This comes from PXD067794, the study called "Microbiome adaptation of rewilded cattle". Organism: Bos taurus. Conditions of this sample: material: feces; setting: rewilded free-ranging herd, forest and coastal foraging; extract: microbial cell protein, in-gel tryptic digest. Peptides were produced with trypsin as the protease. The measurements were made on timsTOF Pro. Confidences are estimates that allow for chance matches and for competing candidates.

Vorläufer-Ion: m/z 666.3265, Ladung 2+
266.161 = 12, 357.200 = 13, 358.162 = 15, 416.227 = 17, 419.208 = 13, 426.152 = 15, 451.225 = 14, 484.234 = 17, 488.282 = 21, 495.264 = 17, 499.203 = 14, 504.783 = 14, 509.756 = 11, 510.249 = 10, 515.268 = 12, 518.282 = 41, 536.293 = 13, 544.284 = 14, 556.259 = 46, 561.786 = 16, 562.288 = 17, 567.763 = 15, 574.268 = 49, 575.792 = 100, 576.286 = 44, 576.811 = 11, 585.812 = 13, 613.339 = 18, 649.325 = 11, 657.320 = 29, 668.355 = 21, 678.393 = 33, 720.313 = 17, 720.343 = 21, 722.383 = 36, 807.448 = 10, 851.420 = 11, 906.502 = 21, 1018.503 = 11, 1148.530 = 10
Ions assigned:
426.152 y_3+
1018.503 y_8+
574.268 y_9++
451.225 b_4+
678.393 b_6+
906.502 b_8+
518.282 b_9++
575.792 b_10++
562.288 b_5-NH3+
509.756 b_9-NH3++
657.320 p-H2O++
266.161 int. HK
358.162 int. DLE
ID: ALEHKVDLEDY (99%)
PTMs: none; Formula: C59H90N14O21; Precursor mass error: -1.5 ppm; Explained intensity: 44%; Protein: Fibrinogen alpha chain (FGA, P02672); Position in protein: 190-200; Taxon: Bos taurus; Residues the ladder does not order: A1-L2, K5-V6, D7-L8